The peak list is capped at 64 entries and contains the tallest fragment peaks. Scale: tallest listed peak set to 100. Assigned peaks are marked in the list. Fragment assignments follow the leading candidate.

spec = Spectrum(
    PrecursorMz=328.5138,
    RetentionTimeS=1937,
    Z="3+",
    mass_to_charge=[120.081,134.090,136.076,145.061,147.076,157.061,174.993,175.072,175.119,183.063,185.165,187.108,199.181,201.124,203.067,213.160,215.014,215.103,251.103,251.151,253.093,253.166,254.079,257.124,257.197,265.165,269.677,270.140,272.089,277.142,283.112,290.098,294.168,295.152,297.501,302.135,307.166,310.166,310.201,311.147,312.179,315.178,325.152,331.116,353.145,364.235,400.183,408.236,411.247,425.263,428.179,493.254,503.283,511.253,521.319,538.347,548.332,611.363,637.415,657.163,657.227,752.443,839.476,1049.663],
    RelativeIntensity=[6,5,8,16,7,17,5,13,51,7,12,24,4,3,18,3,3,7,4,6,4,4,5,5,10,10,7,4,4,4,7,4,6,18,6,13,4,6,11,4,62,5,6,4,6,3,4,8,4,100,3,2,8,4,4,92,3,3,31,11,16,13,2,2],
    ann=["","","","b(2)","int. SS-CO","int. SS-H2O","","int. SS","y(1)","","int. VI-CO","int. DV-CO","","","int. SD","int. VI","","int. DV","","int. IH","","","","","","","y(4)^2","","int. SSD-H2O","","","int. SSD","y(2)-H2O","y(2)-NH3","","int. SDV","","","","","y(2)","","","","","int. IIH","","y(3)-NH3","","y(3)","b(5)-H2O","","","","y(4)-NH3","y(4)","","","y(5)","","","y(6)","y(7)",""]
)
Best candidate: GSSDVIIHR
Posterior probability: 99%
PTMs: none
Calculated mass: 982.5196 Da
Mass error: -0.0 ppm
Intensity explained: 72%
Cleavages seen: 7 of 8
Protein match: PHD and RING finger domain-containing protein 1 (PHRF1, Q9P1Y6)
Position in protein: 519-527
Organism: Homo sapiens
Neutral mass: 982.520 Da
Order not fixed by the main ion series: G1-S2

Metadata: Biological source: Homo sapiens. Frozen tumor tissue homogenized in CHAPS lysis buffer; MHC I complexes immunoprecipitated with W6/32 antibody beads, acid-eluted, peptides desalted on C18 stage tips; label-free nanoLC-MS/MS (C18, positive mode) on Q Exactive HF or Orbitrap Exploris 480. Recorded for this sample: material: lung tumor tissue; clinical group: non-small cell lung carcinoma; extract: MHC class I immunoprecipitation (W6/32), eluted peptides. No protease digestion was performed before the peptides were measured.